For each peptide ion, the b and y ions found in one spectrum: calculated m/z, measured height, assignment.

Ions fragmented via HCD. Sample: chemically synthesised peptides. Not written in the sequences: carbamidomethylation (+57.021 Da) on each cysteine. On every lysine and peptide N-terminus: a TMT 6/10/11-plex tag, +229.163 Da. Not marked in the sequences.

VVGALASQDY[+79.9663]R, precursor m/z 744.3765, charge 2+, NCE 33
BEGIN PEAKS
(175.119 1000) "y1"
(329.239 4900) "b1"
(418.149 10000) "y2"
(428.307 2400) "b2"
(485.328 800) "b3"
(533.176 200) "y3"
(556.366 1899) "b4"
(661.234 100) "y4"
(669.450 2000) "b5"
(740.487 2100) "b6"
(748.266 1000) "y5"
(819.303 1200) "y6"
(827.519 500) "b7"
(932.387 700) "y7"
(955.577 300) "b8"
(1003.424 500) "y8"
(1060.446 2100) "y9"
(1070.604 4299) "b9"
(1159.514 2600) "y10"
(1313.634 500) "b10"
END PEAKS

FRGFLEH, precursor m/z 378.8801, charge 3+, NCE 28
BEGIN PEAKS
(156.077 6201) "y1"
(267.173 500) "b2(2+)"
(285.119 300) "y2"
(295.684 300) "b3(2+)"
(369.218 1000) "b4(2+)"
(377.239 300) "b1"
(398.203 400) "y3"
(425.760 1899) "b5(2+)"
(490.282 10000) "b6(2+)"
(602.293 200) "y5"
(737.430 200) "b4"
(850.514 300) "b5"
END PEAKS

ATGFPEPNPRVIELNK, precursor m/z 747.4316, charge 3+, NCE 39
BEGIN PEAKS
(301.207 4099) "b1"
(302.205 400) "y3(2+)"
(376.276 2700) "y1"
(402.255 1899) "b2"
(459.276 3501) "b3"
(490.319 2100) "y2"
(599.379 2100) "y8(2+)"
(603.403 2500) "y3"
(606.345 7798) "b4"
(648.849 800) "b10(2+)"
(656.401 100) "y9(2+)"
(698.383 200) "b11(2+)"
(703.398 400) "b5"
(704.927 10000) "y10(2+)"
(732.445 2200) "y4"
(754.925 200) "b12(2+)"
(769.449 100) "y11(2+)"
(817.975 2000) "y12(2+)"
(819.446 800) "b13(2+)"
(832.440 5298) "b6"
(845.529 1500) "y5"
(875.988 100) "b14(2+)"
(891.509 300) "y13(2+)"
(920.020 800) "y14(2+)"
(933.010 400) "b15(2+)"
(944.598 1100) "y6"
(970.544 1100) "y15(2+)"
(1197.752 100) "y8"
(1408.847 200) "y10"
END PEAKS